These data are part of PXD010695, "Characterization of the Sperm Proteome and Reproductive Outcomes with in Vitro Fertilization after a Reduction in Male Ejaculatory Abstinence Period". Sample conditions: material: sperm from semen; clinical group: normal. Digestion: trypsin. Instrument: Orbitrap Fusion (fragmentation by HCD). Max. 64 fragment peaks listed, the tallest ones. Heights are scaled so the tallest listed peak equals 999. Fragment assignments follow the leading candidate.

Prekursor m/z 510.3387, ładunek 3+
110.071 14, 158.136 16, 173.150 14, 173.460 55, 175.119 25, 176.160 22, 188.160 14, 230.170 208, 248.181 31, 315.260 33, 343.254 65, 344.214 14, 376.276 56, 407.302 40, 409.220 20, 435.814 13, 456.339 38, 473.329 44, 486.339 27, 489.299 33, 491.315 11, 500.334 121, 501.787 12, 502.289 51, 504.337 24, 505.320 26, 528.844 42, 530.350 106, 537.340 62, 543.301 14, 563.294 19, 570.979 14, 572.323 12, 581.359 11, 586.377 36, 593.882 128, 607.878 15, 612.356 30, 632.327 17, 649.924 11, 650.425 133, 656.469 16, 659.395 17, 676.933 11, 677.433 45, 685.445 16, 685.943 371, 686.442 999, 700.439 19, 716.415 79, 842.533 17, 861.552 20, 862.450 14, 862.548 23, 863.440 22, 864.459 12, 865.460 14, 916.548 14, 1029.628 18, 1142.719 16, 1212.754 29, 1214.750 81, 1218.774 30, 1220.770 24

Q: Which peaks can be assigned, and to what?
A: y1 +K(+229.16) 376.276, y2 +P 473.329, y3 +G 530.350, y4 +E 659.395, y5 +G 716.415, y6++ +K(+229.16) 537.340, y7++ +L 593.882, b1 +(+229.16)-L 343.254, b2 +L 456.339, b3++ +K(+229.16) 407.302, b4++ +G 435.814, b5++ +E 500.334, b6++ +G 528.844, a1 315.260, precursor-H2O+++ 504.337, whole tag 230.170

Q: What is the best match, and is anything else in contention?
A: (+229.16)-LLK(+229.16)GEGPK(+229.16) (confidence 0.99)